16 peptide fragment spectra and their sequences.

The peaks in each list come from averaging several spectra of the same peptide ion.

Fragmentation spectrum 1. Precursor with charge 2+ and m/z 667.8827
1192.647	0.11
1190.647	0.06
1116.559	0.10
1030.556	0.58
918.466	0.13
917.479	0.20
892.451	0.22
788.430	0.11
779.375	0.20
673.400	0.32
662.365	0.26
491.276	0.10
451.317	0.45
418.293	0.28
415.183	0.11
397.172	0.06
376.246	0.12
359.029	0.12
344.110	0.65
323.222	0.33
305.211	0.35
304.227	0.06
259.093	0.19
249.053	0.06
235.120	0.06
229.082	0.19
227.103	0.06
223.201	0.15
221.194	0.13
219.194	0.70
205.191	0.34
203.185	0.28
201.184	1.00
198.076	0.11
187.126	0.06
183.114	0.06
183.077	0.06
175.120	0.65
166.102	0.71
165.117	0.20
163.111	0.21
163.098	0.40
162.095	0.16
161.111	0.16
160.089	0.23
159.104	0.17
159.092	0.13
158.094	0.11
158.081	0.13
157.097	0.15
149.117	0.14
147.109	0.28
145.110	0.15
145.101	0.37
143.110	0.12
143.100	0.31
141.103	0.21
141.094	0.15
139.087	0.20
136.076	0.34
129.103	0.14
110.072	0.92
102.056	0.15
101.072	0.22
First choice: (+304.21)-LEDLNSLAR [fairly high]
Protein: Murein tetrapeptide carboxypeptidase (ldcA, P76008)
Peak annotations:
- 175.120: y1
- 305.211: whole tag
- 673.400: y6
- 418.293: b1
- 662.365: b3
- 917.479: y8
- 102.056: imm(E)
- 918.466: y8 iso1
- 788.430: y7
- 158.094: y1-NH3

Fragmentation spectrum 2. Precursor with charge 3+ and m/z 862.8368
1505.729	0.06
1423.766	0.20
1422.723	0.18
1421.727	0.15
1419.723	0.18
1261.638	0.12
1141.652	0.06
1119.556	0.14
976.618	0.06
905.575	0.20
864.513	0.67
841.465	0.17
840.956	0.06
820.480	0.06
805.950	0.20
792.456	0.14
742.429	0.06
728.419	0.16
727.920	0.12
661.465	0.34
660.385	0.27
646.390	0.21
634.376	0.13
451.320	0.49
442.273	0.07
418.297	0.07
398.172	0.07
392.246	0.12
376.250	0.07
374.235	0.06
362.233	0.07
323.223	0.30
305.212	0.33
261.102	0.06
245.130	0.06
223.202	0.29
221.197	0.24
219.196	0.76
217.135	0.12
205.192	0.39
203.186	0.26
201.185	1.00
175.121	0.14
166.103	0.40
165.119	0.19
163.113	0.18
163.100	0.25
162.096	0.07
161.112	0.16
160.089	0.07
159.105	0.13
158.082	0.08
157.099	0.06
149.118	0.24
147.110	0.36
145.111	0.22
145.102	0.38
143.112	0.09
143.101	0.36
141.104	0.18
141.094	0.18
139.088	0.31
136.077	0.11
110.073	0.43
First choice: (+304.21)-SNK(+304.21)PFHYQAPFPLK(+304.21) [fairly high]
Protein: Fumarate hydratase class I, aerobic (fumA, P0AC33)
Peak annotations:
- 451.320: y1
- 110.073: imm(H)
- 661.465: y3
- 305.212: whole tag
- 660.385: b6^2
- 805.950: b8^2
- 905.575: y5
- 841.465: b9^2
- 634.376: y8^2
- 392.246: b1
- 136.077: imm(Y)
- 976.618: y6

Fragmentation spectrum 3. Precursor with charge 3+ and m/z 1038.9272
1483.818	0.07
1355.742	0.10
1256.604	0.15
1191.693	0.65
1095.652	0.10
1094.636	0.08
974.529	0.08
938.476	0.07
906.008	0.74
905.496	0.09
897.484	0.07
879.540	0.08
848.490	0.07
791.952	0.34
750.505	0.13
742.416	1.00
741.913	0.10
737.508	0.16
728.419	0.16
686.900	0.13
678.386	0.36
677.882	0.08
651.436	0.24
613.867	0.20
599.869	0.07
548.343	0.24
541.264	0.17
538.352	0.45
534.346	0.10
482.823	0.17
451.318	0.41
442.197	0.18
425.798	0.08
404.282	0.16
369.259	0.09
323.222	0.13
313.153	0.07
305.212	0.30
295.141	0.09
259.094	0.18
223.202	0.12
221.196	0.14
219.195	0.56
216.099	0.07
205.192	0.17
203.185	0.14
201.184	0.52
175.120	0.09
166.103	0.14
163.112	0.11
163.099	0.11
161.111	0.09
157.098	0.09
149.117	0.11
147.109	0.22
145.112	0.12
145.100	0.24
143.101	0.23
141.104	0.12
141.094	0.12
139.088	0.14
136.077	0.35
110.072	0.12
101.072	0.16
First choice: (+304.21)-K(+304.21)INMMEQVLDIPSQEVISK(+304.21) [high]
Protein: Protein QmcA (qmcA, P0AA53)
Peak annotations:
- 742.416: b7^2
- 906.008: b10^2
- 1191.693: y8
- 538.352: y2
- 451.318: y1
- 678.386: b6^2
- 791.952: b8^2
- 305.212: whole tag
- 651.436: y3
- 548.343: b4^2
- 613.867: b5^2
- 442.197: internal PSQE
- 541.264: internal PSQEV
- 482.823: b3^2
- 737.508: b1
- 101.072: imm(Q)
- 750.505: y4
- 1095.652: y7 iso1
- 1355.742: b6
- 295.141: internal PSQ-H2O
- 369.259: b1^2
- 425.798: b2^2
- 879.540: y5
- 1094.636: y7
- 313.153: internal PSQ
- 1483.818: b7
- 848.490: b9^2
- 897.484: b10-NH3^2
- 216.099: internal SQ

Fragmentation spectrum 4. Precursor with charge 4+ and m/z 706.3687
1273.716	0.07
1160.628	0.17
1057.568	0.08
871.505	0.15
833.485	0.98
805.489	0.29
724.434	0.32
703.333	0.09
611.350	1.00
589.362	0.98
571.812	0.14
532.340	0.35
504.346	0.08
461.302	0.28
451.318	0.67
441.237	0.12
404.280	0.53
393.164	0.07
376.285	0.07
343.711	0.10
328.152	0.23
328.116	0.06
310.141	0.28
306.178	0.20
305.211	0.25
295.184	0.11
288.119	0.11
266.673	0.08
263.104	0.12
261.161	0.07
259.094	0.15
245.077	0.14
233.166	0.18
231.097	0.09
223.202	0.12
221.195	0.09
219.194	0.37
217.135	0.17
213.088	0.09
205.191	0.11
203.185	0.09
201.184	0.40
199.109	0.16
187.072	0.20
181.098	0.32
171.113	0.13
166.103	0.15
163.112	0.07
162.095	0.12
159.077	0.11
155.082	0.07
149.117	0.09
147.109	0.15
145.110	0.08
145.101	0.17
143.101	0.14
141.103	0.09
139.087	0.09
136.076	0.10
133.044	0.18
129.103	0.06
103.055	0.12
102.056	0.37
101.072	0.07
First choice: (+304.21)-VGAGPFPTELFDETGEFLC(+57.02)K(+304.21) [high]
Protein: Adenylosuccinate synthetase (purA, P0A7D4)
Peak annotations:
- 611.350: y2
- 833.485: b6
- 589.362: b4
- 451.318: y1
- 404.280: b1
- 102.056: imm(E)
- 532.340: b3
- 181.098: internal PT-H2O
- 724.434: y3
- 805.489: a6
- 310.141: internal PTE-H2O
- 461.302: b2
- 305.211: whole tag
- 328.152: internal PTE
- 306.178: y2^2
- 187.072: internal GE
- 233.166: internal LF-CO
- 133.044: imm(C(cam))
- 1160.628: b9
- 199.109: internal PT
- 871.505: y4
- 245.077: internal DE
- 171.113: internal PT-CO
- 263.104: internal FD
- 441.237: internal PTEL
- 288.119: internal ETG
- 159.077: internal TG
- 213.088: internal TE-H2O
- 703.333: internal PTELFD
- 231.097: internal TE
- 504.346: a3
- 1057.568: y6
- 155.082: internal GP
- 376.285: a1
- 1273.716: b10
- 261.161: internal LF

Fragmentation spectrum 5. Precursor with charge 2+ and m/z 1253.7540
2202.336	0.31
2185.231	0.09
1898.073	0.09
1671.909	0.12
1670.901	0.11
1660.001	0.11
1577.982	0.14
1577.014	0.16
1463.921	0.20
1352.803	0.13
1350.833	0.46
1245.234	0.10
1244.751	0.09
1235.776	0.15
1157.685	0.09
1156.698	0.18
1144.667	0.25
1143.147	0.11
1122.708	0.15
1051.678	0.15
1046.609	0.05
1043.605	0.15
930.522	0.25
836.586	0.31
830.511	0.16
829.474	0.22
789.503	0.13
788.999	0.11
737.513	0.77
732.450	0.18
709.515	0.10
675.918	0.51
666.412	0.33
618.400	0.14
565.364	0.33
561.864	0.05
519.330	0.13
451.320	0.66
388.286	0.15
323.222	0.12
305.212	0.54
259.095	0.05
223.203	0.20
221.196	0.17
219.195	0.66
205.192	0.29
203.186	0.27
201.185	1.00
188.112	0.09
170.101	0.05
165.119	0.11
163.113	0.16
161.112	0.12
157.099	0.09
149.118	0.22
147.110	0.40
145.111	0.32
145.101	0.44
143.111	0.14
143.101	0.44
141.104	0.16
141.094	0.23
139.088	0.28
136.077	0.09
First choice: (+304.21)-K(+304.21)VSQALDILTYTNK(+304.21) [high]
Protein: Large ribosomal subunit protein uL22 (rplV, P61175)
Peak annotations:
- 737.513: b1
- 451.320: y1
- 305.212: whole tag
- 675.918: b7^2
- 1350.833: b7
- 565.364: y2
- 666.412: y3
- 836.586: b2
- 930.522: y5
- 829.474: y4
- 1463.921: b8
- 732.450: b8^2
- 1156.698: y7
- 1577.014: b9
- 830.511: b10-H2O^2
- 1051.678: b4
- 1122.708: b5
- 1235.776: b6
- 1043.605: y6
- 789.503: b9^2 iso1
- 788.999: b9^2
- 1245.234: prec-NH3^2
- 709.515: a1
- 136.077: imm(Y)
- 1157.685: y7 iso1
- 1244.751: prec-H2O^2

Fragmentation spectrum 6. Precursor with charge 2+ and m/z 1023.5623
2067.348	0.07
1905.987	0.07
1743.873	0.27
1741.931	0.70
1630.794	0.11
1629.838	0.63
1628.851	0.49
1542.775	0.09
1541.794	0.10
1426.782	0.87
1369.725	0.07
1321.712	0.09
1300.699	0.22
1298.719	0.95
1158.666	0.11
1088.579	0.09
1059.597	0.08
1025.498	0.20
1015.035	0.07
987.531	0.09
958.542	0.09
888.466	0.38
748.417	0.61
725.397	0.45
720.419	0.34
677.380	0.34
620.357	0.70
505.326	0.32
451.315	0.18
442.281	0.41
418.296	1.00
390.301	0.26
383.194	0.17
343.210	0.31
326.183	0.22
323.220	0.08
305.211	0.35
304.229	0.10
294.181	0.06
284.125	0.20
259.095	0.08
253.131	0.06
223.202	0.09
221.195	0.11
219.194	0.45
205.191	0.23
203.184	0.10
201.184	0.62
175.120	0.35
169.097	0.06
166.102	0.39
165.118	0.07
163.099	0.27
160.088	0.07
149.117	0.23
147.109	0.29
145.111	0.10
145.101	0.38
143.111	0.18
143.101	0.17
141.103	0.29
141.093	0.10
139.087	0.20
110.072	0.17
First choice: (+304.21)-LSDGAPLTVYPGEVPAR [high]
Protein: Ras-like GTPase YcjX (ycjX, P76046)
Peak annotations:
- 418.296: b1
- 1298.719: y12
- 1426.782: y14
- 620.357: b3
- 1629.838: y16 iso1
- 748.417: b5
- 1628.851: y16
- 725.397: y7
- 442.281: y4
- 888.466: y8
- 175.120: y1
- 305.211: whole tag
- 720.419: a5
- 677.380: b4
- 505.326: b2
- 343.210: y3
- 141.103: internal AP-CO
- 390.301: a1
- 326.183: y3-NH3
- 284.125: internal PGE
- 383.194: internal PGEV
- 1158.666: b9
- 1541.794: y15
- 1088.579: y10
- 1542.775: y15 iso1
- 1321.712: b10
- 958.542: b7
- 987.531: y9
- 1059.597: b8
- 1369.725: y13
- 1015.035: prec-NH3^2
- 169.097: internal AP

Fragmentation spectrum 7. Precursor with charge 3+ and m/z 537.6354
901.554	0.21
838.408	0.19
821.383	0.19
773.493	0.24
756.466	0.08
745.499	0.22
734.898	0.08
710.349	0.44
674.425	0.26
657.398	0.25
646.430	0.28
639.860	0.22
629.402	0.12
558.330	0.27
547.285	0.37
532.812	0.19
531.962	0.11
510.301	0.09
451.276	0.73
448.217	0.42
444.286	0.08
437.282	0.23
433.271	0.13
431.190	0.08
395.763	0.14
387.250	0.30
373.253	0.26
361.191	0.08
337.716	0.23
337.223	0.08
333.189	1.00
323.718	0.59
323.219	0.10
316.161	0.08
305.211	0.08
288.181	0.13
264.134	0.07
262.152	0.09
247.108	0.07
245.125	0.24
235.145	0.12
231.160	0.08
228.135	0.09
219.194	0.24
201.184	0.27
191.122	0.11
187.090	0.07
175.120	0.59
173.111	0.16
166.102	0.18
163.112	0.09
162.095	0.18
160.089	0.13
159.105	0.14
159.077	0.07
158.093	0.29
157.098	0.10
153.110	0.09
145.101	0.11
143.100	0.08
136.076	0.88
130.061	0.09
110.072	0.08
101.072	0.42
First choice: (+304.21)-RGGVVQYVDASR [high]
Protein: DNA-directed RNA polymerase subunit beta (rpoB, P0A8V2)
Peak annotations:
- 333.189: y3
- 136.076: imm(Y)
- 451.276: b6^2
- 175.120: y1
- 710.349: y6
- 448.217: y4
- 101.072: imm(Q)
- 547.285: y5
- 387.250: b5^2
- 158.093: y1-NH3
- 646.430: a4
- 558.330: b3-NH3
- 674.425: b4
- 657.398: b4-NH3
- 773.493: b5
- 245.125: y2-NH3
- 337.716: b4^2
- 745.499: a5
- 639.860: b9^2
- 901.554: b6
- 821.383: y7-NH3
- 838.408: y7
- 532.812: b7^2
- 288.181: b3^2
- 531.962: prec-NH3^3
- 157.098: internal GV
- 262.152: y2
- 228.135: internal VQ
- 756.466: b5-NH3
- 316.161: y3-NH3
- 231.160: b1^2
- 431.190: y4-NH3
- 305.211: whole tag
- 159.077: internal AS

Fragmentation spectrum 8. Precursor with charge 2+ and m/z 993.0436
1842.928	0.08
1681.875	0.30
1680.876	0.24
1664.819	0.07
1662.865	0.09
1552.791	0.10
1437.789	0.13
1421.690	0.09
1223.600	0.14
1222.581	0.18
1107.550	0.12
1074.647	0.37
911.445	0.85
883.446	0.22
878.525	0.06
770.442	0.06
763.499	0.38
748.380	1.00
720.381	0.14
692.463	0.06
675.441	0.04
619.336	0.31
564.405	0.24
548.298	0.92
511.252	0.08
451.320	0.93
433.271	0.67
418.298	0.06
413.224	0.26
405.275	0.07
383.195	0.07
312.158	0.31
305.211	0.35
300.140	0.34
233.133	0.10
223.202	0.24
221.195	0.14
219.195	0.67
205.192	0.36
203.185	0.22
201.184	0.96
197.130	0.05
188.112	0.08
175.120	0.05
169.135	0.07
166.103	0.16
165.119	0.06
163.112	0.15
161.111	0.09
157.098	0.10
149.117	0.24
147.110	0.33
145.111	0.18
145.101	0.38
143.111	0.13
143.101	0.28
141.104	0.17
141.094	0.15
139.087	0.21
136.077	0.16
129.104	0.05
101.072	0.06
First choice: (+304.21)-QDAEYPVDAQLK(+304.21) [high]
Peak annotations:
- 748.380: b4
- 451.320: y1
- 548.298: b2
- 911.445: b5
- 433.271: b1
- 763.499: y4
- 1074.647: y7
- 305.211: whole tag
- 312.158: internal PVD
- 619.336: b3
- 564.405: y2
- 883.446: a5
- 1222.581: b8
- 136.077: imm(Y)
- 1223.600: b8 iso1
- 720.381: a4
- 1437.789: y10
- 1107.550: b7
- 1421.690: b10
- 511.252: internal PVDAQ
- 169.135: internal PV-CO
- 405.275: a1
- 383.195: internal PVDA
- 878.525: y5
- 101.072: imm(Q)
- 692.463: y3
- 197.130: internal PV
- 675.441: y3-NH3

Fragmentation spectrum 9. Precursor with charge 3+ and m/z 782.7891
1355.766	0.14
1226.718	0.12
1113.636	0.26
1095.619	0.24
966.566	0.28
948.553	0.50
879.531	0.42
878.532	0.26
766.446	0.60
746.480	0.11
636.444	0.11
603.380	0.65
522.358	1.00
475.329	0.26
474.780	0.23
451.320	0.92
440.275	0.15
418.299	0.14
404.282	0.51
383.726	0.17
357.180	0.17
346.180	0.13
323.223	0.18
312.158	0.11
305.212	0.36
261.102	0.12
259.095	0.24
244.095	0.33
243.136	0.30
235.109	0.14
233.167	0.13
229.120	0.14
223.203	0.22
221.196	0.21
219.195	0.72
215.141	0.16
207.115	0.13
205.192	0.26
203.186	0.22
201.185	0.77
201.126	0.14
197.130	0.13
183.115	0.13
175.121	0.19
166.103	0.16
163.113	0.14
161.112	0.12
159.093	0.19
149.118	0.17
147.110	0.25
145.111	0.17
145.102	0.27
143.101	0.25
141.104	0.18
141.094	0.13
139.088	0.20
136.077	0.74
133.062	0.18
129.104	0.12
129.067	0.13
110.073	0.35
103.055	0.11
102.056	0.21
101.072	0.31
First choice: (+304.21)-VAQYISFLELN(+0.98)QIAK(+304.21) [high]
Protein: Uncharacterized protein YggE (yggE, P0ADS6)
Peak annotations:
- 522.358: y2
- 451.320: y1
- 136.077: imm(Y)
- 603.380: b3
- 766.446: b4
- 404.282: b1
- 948.553: b6-H2O
- 879.531: b5
- 305.212: whole tag
- 244.095: internal N(+0.98)Q
- 101.072: imm(Q)
- 243.136: internal LE
- 966.566: b6
- 878.532: y5
- 1113.636: b7
- 475.329: b2
- 1095.619: b7-H2O
- 102.056: imm(E)
- 357.180: internal LN(+0.98)Q
- 215.141: internal LE-CO
- 1355.766: b9
- 201.126: internal IS
- 229.120: internal LN(+0.98)
- 235.109: internal SF
- 183.115: internal IS-H2O
- 207.115: internal SF-CO
- 1226.718: b8
- 746.480: y4-NH3

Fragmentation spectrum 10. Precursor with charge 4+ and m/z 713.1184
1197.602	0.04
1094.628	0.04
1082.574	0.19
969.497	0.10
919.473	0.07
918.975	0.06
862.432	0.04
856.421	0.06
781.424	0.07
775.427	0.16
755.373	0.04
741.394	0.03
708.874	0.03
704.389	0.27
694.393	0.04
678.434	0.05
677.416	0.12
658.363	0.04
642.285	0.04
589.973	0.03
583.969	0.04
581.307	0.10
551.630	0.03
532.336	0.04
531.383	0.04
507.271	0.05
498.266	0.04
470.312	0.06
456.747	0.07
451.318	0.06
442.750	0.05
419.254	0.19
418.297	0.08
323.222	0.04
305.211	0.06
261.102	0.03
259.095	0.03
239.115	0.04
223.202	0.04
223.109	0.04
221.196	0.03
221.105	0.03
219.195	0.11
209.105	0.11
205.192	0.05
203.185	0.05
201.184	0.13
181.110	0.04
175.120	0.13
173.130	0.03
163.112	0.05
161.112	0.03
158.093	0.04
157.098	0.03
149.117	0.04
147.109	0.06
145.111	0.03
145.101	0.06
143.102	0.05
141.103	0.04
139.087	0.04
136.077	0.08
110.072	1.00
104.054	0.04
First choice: (+304.21)-NIGDAHTIGTRPDN(+0.98)GMLSLGVSYR [high]
Protein: Outer membrane protein A (ompA, P0A910)
Peak annotations:
- 110.072: imm(H)
- 704.389: b4
- 419.254: b1
- 1082.574: y10
- 775.427: b5
- 175.120: y1
- 209.105: internal AH
- 969.497: y18^2
- 581.307: y5
- 136.077: imm(Y)
- 919.473: y17^2 iso1
- 781.424: y7
- 456.747: b6^2
- 305.211: whole tag
- 918.975: y17^2
- 507.271: b7^2
- 239.115: internal HT
- 1197.602: y11
- 862.432: y16^2
- 104.054: imm(M)
- 181.110: internal AH-CO
- 694.393: y6
- 498.266: b7-H2O^2
- 158.093: y1-NH3
- 157.098: internal GV
- 708.874: prec-NH3^4
- 551.630: b13^3
- 221.105: internal HT-H2O
- 589.973: b14^3

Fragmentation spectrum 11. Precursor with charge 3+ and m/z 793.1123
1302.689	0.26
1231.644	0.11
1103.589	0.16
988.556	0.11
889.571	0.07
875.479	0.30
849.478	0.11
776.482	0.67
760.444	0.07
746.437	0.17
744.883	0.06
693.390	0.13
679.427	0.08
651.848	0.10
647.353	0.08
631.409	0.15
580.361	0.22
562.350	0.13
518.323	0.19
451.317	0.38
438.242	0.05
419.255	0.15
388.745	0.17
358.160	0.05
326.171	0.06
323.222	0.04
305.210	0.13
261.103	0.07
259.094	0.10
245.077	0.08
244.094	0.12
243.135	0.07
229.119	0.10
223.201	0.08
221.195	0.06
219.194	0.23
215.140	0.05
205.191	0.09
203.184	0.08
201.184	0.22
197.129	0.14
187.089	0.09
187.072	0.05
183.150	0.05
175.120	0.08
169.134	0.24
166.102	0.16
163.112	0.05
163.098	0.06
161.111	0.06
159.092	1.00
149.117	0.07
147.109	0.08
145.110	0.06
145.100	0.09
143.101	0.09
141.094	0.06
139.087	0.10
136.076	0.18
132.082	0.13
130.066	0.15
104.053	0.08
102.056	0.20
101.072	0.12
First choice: (+304.21)-NVLDELDQAWLPVEK(+304.21) [high]
Protein: 2,3-bisphosphoglycerate-dependent phosphoglycerate mutase (gpmA, P62707)
Peak annotations:
- 159.092: imm(W)
- 776.482: y4
- 451.317: y1
- 875.479: b5
- 1302.689: b9
- 169.134: internal PV-CO
- 580.361: y2
- 102.056: imm(E)
- 518.323: b2
- 388.745: y4^2
- 746.437: b4
- 1103.589: b7
- 631.409: b3
- 419.255: b1
- 197.129: internal PV
- 305.210: whole tag
- 562.350: y2-H2O
- 244.094: internal DQ
- 101.072: imm(Q)
- 988.556: b6
- 1231.644: b8
- 229.119: internal LD
- 679.427: y3
- 245.077: internal DE
- 889.571: y5
- 243.135: internal EL
- 326.171: internal PVE
- 358.160: internal LDE
- 215.140: internal EL-CO

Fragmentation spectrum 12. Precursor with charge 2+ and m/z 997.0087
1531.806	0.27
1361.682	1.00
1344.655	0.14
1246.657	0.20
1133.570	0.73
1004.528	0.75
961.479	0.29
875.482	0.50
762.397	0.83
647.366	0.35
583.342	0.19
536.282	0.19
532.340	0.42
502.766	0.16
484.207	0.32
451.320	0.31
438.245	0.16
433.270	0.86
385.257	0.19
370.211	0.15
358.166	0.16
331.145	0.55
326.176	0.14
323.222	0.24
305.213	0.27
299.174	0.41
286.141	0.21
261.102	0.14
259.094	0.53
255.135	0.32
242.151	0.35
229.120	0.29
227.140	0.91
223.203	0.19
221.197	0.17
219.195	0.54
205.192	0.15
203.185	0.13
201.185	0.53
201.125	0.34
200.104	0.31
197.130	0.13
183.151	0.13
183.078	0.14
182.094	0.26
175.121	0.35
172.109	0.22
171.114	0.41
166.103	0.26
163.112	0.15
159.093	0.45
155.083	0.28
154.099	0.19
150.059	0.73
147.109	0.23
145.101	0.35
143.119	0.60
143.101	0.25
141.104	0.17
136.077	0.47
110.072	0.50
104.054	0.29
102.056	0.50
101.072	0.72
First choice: (+304.21)-QVDDLEELDIGIQAM [high]
Protein: Regulator of ribonuclease activity A (rraA, P0A8R0)
Peak annotations:
- 1361.682: b9
- 433.270: b1
- 762.397: b4
- 1004.528: b6
- 1133.570: b7
- 150.059: y1
- 101.072: imm(Q)
- 331.145: y3-H2O
- 102.056: imm(E)
- 875.482: b5
- 532.340: b2
- 299.174: internal GIQ
- 647.366: b3
- 104.054: imm(M)
- 305.213: whole tag
- 1531.806: b11
- 286.141: internal DIG
- 1246.657: b8
- 358.166: internal DLE
- 370.211: internal GIQA
- 1344.655: b9-NH3

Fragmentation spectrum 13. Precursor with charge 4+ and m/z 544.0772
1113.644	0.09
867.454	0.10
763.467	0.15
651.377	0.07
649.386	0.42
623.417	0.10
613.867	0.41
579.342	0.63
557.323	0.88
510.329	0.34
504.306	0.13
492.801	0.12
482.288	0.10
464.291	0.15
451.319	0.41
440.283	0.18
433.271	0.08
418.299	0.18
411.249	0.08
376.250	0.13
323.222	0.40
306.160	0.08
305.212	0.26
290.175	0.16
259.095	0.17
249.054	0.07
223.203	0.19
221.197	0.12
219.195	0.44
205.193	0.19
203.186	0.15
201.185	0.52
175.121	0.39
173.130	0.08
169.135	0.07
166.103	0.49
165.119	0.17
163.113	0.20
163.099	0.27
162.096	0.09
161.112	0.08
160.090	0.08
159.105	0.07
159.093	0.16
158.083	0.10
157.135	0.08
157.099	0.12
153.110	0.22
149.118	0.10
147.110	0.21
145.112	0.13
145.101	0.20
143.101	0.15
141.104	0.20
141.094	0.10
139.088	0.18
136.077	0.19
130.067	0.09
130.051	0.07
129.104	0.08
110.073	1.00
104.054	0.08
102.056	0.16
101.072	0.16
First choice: (+304.21)-RPGALQGEIAIAIPAHVR [high]
Protein: DNA polymerase III subunit psi (holD, P28632)
Peak annotations:
- 110.073: imm(H)
- 557.323: b8^2
- 579.342: y5
- 649.386: b10^2
- 613.867: b9^2
- 175.121: y1
- 305.212: whole tag
- 102.056: imm(E)
- 101.072: imm(Q)
- 290.175: y5^2
- 464.291: b6^2
- 763.467: y7
- 492.801: b7^2
- 482.288: y4
- 1113.644: b8
- 306.160: internal PAH
- 411.249: y3

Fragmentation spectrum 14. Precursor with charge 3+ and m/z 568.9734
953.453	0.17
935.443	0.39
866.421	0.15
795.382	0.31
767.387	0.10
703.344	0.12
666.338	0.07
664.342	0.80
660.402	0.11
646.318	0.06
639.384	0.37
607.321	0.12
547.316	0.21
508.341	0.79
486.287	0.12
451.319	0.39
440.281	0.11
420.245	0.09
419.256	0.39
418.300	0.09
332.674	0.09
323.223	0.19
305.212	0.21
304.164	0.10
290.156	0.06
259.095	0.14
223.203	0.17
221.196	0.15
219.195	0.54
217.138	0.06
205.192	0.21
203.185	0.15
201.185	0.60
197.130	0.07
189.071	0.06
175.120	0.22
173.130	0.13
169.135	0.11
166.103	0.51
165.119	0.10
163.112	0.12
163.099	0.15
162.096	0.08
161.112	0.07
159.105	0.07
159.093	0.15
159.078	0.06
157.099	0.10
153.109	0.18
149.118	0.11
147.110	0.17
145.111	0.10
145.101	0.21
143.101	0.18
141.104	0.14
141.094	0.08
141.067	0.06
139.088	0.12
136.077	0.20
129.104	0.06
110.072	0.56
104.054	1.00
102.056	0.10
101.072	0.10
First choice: (+304.21)-NMGGMASLMGK(+304.21) [high]
Protein: Signal recognition particle protein (ffh, P0AGD7)
Peak annotations:
- 104.054: imm(M)
- 664.342: b4
- 508.341: y2
- 451.319: y1
- 935.443: b7-H2O
- 419.256: b1
- 639.384: y3
- 795.382: b5
- 305.212: whole tag
- 953.453: b7
- 866.421: b6
- 607.321: b3
- 767.387: a5

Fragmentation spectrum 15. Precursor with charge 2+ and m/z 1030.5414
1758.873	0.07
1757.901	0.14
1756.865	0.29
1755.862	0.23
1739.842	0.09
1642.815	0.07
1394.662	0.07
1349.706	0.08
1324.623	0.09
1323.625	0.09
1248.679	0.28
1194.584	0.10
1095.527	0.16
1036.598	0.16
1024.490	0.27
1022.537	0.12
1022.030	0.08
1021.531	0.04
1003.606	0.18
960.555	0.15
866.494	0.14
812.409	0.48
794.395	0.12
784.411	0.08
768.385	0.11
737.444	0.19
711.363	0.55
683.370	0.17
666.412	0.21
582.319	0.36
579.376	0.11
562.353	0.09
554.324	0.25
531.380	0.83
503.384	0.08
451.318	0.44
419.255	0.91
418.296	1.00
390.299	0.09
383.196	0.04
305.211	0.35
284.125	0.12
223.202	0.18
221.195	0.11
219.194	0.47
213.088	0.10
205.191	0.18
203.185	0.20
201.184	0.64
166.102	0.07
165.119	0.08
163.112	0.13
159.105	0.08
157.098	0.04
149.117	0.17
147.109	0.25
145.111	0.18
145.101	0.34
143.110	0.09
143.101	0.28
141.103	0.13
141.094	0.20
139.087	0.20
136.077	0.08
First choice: (+304.21)-NYETPDAVEASQK(+304.21) [high]
Protein: Nus factor SuhB (suhB, P0ADG4)
Peak annotations:
- 419.255: b1
- 711.363: b3
- 812.409: b4
- 451.318: y1
- 582.319: b2
- 305.211: whole tag
- 1248.679: y9
- 1024.490: b6
- 554.324: a2
- 666.412: y3
- 737.444: y4
- 683.370: a3
- 1095.527: b7
- 1036.598: y7
- 866.494: y5
- 794.395: b4-H2O
- 284.125: internal PDA
- 1022.537: prec-NH3^2 iso1
- 579.376: y2
- 1194.584: b8
- 1324.623: b9 iso1
- 1323.625: b9
- 562.353: y2-NH3
- 136.077: imm(Y)
- 1022.030: prec-NH3^2
- 784.411: a4
- 1349.706: y10
- 1394.662: b10
- 383.196: internal PDAV
- 1021.531: prec-H2O^2

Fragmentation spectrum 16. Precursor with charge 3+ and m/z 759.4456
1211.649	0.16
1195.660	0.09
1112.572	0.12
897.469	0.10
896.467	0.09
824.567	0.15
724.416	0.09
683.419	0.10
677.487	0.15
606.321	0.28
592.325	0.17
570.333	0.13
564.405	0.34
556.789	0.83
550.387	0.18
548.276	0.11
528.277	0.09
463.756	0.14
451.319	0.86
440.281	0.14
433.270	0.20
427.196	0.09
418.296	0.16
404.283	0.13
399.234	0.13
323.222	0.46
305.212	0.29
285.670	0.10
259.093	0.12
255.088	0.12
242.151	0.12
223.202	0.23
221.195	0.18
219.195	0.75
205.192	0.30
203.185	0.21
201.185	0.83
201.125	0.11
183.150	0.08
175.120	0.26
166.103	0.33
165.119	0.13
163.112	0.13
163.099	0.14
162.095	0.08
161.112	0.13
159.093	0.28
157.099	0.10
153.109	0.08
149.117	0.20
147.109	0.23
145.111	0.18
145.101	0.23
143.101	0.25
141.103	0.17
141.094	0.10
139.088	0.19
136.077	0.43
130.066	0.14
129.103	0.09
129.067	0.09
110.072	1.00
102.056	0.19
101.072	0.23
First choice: (+304.21)-QHLNEEGVIQFLLK(+304.21) [high]
Protein: Esterase YbfF (ybfF, P75736)
Peak annotations:
- 110.072: imm(H)
- 451.319: y1
- 556.789: b7^2
- 564.405: y2
- 305.212: whole tag
- 606.321: b8^2
- 101.072: imm(Q)
- 433.270: b1
- 102.056: imm(E)
- 1211.649: b8
- 824.567: y4
- 677.487: y3
- 463.756: b5^2
- 570.333: b2
- 399.234: b4^2
- 1112.572: b7
- 548.276: b7-NH3^2
- 683.419: b3
- 285.670: b2^2
- 528.277: b6^2

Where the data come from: The material is from Escherichia coli. Frag. method: HCD.